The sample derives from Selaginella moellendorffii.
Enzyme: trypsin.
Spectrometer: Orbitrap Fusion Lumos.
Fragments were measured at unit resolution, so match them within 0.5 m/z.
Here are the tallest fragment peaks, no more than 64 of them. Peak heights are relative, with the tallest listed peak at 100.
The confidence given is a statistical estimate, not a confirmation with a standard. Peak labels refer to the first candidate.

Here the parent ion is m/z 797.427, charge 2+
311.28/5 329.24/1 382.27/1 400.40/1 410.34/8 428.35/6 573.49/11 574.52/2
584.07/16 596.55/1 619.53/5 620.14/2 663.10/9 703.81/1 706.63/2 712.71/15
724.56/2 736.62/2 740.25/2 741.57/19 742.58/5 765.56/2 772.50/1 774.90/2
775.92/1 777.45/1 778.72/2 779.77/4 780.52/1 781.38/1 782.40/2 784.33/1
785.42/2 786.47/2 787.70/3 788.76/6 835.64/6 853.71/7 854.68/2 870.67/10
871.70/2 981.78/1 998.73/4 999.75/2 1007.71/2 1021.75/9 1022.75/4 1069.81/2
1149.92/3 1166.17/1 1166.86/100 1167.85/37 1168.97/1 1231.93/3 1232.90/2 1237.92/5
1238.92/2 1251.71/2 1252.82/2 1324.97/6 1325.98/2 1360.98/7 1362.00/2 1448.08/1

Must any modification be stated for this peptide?
No modification to report.

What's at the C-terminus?
Lysine, K.

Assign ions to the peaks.
573.49 y5
741.57 y7
870.67 y8
998.73 y9
1069.81 y10
1166.86 y11
584.07 y11++
1237.92 y12
619.53 y12++
1324.97 y13
663.10 y13++
712.71 y14++
428.35 b5
1021.75 b11
1231.93 b13
1360.98 b14
1149.92 y11-NH3
410.34 b5-H2O
835.64 b9-H2O
788.76 precursor-H2O++
574.52 y5 isotope
742.58 y7 isotope
871.70 y8 isotope
999.75 y9 isotope
1022.75 b11 isotope
1167.85 y11 isotope
1232.90 b13 isotope
1238.92 y12 isotope
1325.98 y13 isotope
1362.00 b14 isotope

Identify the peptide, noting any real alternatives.
AVVSAPAQEPAPLESK (0.99)

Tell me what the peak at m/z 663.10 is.
The signal at m/z 663.10 corresponds to y13++, namely the last 13 residues (SAPAQEPAPLESK), charge 2+.

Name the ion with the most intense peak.
The ion observed at m/z 1166.86 is y11. It represents the last 11 residues (PAQEPAPLESK), charge 1+.

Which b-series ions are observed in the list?
b5, b11, b13 and b14.